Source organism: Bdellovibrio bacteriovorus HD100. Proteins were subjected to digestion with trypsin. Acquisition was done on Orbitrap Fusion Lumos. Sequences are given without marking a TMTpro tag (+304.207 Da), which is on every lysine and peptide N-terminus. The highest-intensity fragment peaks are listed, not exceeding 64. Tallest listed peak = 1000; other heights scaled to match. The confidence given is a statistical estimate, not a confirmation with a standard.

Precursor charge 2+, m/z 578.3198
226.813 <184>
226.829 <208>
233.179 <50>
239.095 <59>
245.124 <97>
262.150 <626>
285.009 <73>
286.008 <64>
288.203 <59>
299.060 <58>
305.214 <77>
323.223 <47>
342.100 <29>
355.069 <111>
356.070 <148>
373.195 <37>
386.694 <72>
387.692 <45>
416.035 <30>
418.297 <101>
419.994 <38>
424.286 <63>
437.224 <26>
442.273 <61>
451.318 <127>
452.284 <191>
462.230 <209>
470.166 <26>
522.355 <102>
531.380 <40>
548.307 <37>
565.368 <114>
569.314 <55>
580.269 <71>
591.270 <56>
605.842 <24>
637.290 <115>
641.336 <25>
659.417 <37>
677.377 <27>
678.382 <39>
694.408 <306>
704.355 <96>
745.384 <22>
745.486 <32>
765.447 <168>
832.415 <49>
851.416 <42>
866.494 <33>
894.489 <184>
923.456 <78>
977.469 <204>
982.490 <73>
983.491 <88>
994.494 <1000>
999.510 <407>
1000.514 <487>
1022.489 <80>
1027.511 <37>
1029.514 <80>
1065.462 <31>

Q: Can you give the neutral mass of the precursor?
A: In daltons, 1154.625, from (m/z − 1.00728) × 2.

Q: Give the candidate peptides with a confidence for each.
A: FLEAESR
Reliability: 0.95
Runners-up: none close

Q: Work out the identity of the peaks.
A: y2 (262.15), y4 (462.23), y5 (591.27), y6 (704.36), b1 (452.28), b2 (565.37), b3 (694.41), b4 (765.45), b5 (894.49), y2-NH3 (245.12), a1 (424.29), a5 (866.49), precursor-H2O++ (569.31), whole tag (305.21)

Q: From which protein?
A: ABC-type daunorubicin resistance ATP-binding protein (drrA, Q6MHF8), residues 268 to 274.